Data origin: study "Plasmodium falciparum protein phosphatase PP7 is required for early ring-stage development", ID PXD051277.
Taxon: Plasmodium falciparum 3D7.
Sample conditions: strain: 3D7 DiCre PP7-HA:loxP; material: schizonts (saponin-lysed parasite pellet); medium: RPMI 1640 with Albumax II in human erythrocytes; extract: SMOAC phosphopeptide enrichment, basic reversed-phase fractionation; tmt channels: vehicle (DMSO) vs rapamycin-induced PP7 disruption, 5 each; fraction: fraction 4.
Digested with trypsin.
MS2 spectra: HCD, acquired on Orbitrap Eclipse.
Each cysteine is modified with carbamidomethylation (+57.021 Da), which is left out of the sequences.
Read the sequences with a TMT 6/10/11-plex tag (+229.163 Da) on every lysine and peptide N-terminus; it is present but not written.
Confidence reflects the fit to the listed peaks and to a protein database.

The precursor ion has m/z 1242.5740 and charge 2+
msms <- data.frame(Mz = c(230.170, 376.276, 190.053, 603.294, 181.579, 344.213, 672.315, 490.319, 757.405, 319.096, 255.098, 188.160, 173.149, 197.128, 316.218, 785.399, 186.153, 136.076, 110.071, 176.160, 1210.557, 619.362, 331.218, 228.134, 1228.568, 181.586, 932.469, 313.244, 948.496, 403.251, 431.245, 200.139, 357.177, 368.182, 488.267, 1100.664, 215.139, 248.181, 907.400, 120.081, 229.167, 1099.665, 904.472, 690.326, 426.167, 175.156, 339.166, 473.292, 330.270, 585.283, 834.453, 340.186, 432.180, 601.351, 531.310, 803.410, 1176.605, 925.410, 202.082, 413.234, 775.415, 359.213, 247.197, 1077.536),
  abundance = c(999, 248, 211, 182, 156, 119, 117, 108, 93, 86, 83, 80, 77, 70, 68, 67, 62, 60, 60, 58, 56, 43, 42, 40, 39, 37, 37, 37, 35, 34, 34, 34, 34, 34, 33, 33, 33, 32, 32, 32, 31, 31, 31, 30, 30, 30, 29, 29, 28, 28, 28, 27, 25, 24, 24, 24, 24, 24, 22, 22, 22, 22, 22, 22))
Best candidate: NSGDS[Phospho]IFYDVENSQENK (fair); or NSGDSIFY[Phospho]DVENSQENK (speculative)
Peak identities for the first candidate:
120.081  imm F
136.076  imm Y
230.170  intact tag
316.218  a1
344.213  b1
376.276  y1
403.251  a2
413.234  b2-H2O
426.167  internal FYD
431.245  b2
473.292  y2-NH3
488.267  b3
490.319  y2
585.283  b4-H2O
601.351  y3-H2O
603.294  b4
619.362  y3
672.315  b5-H3PO4
785.399  b6-H3PO4
834.453  y5
932.469  b7-H3PO4
948.496  y6
1077.536  y7
1176.605  y8
1210.557  b9-H3PO4